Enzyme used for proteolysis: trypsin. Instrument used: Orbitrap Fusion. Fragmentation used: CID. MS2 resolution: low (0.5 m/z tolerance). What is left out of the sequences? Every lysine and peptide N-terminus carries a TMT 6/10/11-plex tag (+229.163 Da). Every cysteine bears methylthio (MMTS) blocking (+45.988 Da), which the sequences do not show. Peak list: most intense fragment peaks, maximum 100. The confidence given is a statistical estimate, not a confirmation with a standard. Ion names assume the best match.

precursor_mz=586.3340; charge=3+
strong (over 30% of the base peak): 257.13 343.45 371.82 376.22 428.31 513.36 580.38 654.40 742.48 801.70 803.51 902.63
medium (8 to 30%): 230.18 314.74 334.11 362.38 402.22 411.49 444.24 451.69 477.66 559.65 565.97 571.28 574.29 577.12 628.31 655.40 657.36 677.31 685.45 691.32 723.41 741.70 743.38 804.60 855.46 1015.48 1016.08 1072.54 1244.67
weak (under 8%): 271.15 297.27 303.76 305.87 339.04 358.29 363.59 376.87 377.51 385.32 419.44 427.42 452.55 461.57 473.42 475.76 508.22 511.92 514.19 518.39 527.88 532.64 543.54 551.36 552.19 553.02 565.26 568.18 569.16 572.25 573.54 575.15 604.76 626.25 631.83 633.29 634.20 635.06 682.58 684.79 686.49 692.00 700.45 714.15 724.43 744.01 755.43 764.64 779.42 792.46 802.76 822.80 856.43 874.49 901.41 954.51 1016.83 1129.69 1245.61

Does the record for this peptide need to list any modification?
No, nothing to report.

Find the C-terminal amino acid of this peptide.
Lysine, symbol K.

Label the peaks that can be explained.
y1 +K 376.22
y2 +H 513.36
y2^2+ 257.13
y3 +D 628.31
y3^2+ 314.74
y4 +G 685.45
y4^2+ 343.45
y5 +G 742.48
y5^2+ 371.82
y6 +I 855.46
y6^2+ 428.31
y7 +V 954.51
y7^2+ 477.66
y10^2+ +PLC 657.36
y11^2+ +L 714.15
b2 +TL 444.24
b4 +PL 654.40
b5 +C 803.51
b6 +V 902.63
b6^2+ 451.69
b7 +I 1015.48
b8 +G 1072.54
b9 +G 1129.69
b10 +D 1244.67
b11^2+ +H 691.32
y1-18 358.29
p-18^3+ 580.38
y2 M+1 514.19
b4 M+1 655.40
y4 M+1 686.49
y5 M+1 743.38
b5 M+1 804.60
y6 M+1 856.43
b10 M+1 1245.61

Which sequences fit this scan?
TLPLCVIGGDHK
Confidence in the match: 99%

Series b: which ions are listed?
b2, b4, b5, b6, b7, b8, b9, b10 and b11.

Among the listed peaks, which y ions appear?
y1, y2, y3, y4, y5, y6, y7, y10 and y11.